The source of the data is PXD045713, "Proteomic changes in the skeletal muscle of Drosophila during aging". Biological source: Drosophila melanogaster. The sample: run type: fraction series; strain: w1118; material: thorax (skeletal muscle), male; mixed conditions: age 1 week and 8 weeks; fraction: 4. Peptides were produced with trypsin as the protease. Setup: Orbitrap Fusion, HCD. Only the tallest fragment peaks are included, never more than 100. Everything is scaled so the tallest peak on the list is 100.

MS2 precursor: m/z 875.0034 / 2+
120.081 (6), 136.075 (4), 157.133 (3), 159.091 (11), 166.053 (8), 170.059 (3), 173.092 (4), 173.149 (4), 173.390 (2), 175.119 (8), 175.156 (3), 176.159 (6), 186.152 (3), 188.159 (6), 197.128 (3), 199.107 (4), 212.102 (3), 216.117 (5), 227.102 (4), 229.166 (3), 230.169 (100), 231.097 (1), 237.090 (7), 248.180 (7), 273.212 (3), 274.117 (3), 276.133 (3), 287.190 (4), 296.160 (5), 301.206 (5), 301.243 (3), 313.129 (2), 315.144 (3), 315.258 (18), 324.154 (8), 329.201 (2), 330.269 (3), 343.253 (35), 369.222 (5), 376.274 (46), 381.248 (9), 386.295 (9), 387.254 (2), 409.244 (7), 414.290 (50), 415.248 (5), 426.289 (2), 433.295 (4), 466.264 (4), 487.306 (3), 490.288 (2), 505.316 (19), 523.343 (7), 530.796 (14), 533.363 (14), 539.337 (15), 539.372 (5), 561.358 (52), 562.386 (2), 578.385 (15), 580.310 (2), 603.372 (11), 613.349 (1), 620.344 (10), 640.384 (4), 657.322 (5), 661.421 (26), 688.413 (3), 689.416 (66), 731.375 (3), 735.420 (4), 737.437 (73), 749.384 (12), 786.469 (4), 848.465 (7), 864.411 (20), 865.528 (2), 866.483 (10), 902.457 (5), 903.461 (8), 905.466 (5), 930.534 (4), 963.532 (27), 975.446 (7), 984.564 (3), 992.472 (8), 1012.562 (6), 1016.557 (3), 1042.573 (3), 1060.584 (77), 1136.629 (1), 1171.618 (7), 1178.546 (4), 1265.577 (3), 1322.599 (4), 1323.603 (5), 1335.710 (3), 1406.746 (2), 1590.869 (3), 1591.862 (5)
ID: [TMT6plex]-LAFQPPEPTYK[TMT6plex] (99%)
Mods: a TMT 6/10/11-plex tag on the N-terminus and a TMT 6/10/11-plex tag on K11; Precursor mass error: +0.5 ppm; Share of listed intensity explained: 67%; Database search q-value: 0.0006; Protein: palmitoyl-protein hydrolase (CG11935, A0A4D6K2Q0); Residues: 24-34; Organism: Drosophila melanogaster
Peak labels:
  120.081 F immonium
  136.075 Y immonium
  199.107 internal PT
  227.102 internal PE
  230.169 tag ion
  276.133 internal FQ
  315.258 a1
  324.154 internal PPE
  343.253 b1
  376.274 y1
  386.295 a2
  414.290 b2
  530.796 y7^2
  533.363 a3
  539.337 y2
  561.358 b3
  640.384 y3
  661.421 a4
  689.416 b4
  737.437 y4
  786.469 b5
  848.465 y5-H2O
  866.483 y5
  963.532 y6
  984.564 a7
  1012.562 b7
  1042.573 y7-H2O
  1060.584 y7
  1171.618 y8-NH3
  1335.710 y9
  1406.746 y10